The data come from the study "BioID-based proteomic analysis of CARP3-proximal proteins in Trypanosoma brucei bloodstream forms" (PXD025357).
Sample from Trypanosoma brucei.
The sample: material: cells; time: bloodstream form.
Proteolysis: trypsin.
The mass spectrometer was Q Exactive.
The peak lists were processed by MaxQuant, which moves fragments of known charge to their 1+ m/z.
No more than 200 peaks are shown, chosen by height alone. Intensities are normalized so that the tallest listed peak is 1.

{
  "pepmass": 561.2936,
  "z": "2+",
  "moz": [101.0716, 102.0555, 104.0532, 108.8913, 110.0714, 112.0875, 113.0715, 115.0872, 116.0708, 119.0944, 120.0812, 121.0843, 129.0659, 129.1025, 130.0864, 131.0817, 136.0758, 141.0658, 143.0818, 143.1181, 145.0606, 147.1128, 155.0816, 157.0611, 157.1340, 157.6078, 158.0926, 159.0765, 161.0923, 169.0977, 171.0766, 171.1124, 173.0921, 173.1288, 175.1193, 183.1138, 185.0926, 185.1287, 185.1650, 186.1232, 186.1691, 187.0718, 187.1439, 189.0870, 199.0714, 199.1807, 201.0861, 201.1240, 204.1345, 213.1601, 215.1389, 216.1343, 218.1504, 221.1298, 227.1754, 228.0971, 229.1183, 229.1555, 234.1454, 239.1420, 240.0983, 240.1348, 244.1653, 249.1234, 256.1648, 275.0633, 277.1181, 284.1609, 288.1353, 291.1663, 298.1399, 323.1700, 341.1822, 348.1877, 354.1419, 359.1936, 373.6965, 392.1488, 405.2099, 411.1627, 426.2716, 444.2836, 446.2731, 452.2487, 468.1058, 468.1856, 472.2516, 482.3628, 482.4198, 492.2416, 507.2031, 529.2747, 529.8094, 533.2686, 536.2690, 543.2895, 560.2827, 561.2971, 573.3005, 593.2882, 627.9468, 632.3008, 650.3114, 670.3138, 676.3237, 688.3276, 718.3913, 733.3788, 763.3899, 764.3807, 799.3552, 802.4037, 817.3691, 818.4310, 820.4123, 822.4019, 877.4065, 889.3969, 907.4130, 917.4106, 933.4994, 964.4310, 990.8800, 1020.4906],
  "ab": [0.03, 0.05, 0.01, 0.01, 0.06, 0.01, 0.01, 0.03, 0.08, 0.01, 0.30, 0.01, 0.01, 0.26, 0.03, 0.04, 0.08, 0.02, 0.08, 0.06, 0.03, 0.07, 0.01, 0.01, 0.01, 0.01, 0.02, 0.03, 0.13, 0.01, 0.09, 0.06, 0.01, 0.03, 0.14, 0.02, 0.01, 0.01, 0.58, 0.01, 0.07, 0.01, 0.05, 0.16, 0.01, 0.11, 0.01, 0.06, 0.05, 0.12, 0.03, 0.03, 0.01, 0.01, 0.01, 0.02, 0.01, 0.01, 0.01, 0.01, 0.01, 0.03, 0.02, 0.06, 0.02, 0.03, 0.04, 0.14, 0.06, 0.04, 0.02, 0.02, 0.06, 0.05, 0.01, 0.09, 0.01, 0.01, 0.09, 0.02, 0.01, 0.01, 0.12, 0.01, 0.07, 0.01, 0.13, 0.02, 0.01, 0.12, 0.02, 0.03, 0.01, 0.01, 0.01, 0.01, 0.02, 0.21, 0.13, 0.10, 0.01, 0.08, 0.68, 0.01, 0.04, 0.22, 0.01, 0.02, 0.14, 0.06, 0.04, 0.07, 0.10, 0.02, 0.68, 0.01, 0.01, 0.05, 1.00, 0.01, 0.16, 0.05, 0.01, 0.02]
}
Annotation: 129.1025 is y1-18, 130.0864 is y1-17, 147.1128 is y1, 161.0923 is a2, 171.0766 is b2-18, 186.1232 is y2-18, 189.0870 is b2, 204.1345 is y2, 284.1609 is b3-18, 291.1663 is y3, 341.1822 is b4-18, 348.1877 is y4, 359.1936 is b4, 405.2099 is y5, 492.2416 is y6, 561.2971 is prec^2, 593.2882 is y7, 632.3008 is y8-18, 650.3114 is y8, 763.3899 is y9, 802.4037 is y10-18, 820.4123 is y10, 933.4994 is y11
Top hit: STLGLGTSGGSGK
Confidence: 0.99
Mods: none; Formula: C45H80N14O19; Calculated monoisotopic mass: 1120.5724 Da; Cleavages seen: 11 of 12; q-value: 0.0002; Organism: Trypanosoma brucei; Neutral mass: 1120.573 Da; Order not shown by the fragments: S1-T2